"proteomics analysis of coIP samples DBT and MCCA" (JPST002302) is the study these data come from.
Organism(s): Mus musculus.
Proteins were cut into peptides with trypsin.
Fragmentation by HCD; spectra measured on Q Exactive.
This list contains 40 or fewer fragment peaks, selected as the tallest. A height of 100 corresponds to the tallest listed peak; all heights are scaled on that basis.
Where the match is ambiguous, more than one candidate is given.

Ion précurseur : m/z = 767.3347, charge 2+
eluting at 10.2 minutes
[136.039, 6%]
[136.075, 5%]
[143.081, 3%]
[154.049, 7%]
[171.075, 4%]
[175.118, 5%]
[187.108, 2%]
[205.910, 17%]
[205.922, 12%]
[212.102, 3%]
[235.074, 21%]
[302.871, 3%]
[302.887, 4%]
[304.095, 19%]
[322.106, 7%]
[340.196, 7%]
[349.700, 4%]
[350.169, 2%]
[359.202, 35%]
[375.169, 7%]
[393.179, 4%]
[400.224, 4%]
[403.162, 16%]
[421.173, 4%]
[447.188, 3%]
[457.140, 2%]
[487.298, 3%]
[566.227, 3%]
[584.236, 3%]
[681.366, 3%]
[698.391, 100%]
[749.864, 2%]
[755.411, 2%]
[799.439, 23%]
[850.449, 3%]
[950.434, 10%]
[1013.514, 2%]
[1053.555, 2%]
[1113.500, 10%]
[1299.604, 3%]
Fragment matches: 175.118 -> y1, 359.202 -> y3, 487.298 -> y4, 698.391 -> y6, 349.700 -> y6 2+, 799.439 -> y7, 400.224 -> y7 2+, 950.434 -> y8, 1113.500 -> y9, 1299.604 -> y11, 235.074 -> b2, 322.106 -> b3, 421.173 -> b4, 584.236 -> b5, 681.366 -> y6-NH3, 171.075 -> b2-CH4SO, 304.095 -> b3-H2O, 403.162 -> b4-H2O, 566.227 -> b5-H2O, 393.179 -> a4, 187.108 -> int. SV, 212.102 -> int. PN, 340.196 -> int. PNK, 350.169 -> int. SVY, 136.075 -> imm(Y)
Call: SM[+15.9949]SVYC[+47.9847]TPNKPSR
Reliability: probable
Chemical formula: C61H100N18O24S2
Calculated monoisotopic mass: 1532.6599 Da
Precursor mass error: -3.3 ppm
Matched intensity: 80%
Source protein: Sarcoplasmic/endoplasmic reticulum calcium ATPase 2 (Atp2a2, O55143)
Residues: 493-505
Residues the ladder does not order: S1-M2, P8-N9, P11-S12